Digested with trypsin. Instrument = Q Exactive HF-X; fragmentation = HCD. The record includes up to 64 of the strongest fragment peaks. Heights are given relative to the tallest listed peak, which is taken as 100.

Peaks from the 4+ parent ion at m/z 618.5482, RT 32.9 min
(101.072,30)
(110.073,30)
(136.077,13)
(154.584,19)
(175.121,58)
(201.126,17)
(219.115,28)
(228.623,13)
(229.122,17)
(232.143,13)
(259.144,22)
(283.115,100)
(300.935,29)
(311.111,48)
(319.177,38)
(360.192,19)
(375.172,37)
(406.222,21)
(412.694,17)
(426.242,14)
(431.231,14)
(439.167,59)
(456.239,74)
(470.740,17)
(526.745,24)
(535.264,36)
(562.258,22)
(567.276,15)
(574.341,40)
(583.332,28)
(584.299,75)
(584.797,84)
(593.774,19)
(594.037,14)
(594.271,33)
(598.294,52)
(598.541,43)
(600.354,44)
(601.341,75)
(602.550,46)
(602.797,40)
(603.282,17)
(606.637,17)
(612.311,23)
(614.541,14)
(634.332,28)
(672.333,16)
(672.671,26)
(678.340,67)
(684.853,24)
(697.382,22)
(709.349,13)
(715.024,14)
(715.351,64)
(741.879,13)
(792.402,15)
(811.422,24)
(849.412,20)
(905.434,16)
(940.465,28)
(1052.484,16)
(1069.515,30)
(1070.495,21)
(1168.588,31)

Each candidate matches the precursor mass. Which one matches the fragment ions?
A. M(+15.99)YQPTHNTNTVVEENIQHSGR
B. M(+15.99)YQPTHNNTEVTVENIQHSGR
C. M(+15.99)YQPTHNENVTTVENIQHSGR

A
Matched fragment ions of the b and y series: 21 for A, 16 for B and 15 for C.

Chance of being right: 99%
Identified fragments: Q immonium 101.07, H immonium 110.07, Y immonium 136.08, y(1)+ 175.12, TV internal 201.13, y(4)++ 228.62, VE internal 229.12, y(2)+ 232.14, a(2)+ 283.12, b(2)+ 311.11, y(3)+ 319.18, b(3)-CH4SO+ 375.17, y(7)++ 406.22, b(3)+ 439.17, y(4)+ 456.24, y(8)++ 470.74, y(9)-NH3++ 526.75, y(9)++ 535.26, y(5)-NH3+ 567.28, y(5)+ 584.30, y(10)++ 584.80, precursor-CH4SO++++ 602.55, precursor-CH4SO++++ isotope 602.80, y(16)+++ 612.31, y(11)++ 634.33, y(18)+++ 678.34, y(12)++ 684.85, y(6)+ 697.38, y(13)++ 741.88, y(14)++ 792.40, y(7)+ 811.42, y(8)+ 940.47, y(9)-NH3+ 1052.48, y(9)+ 1069.52, y(10)+ 1168.59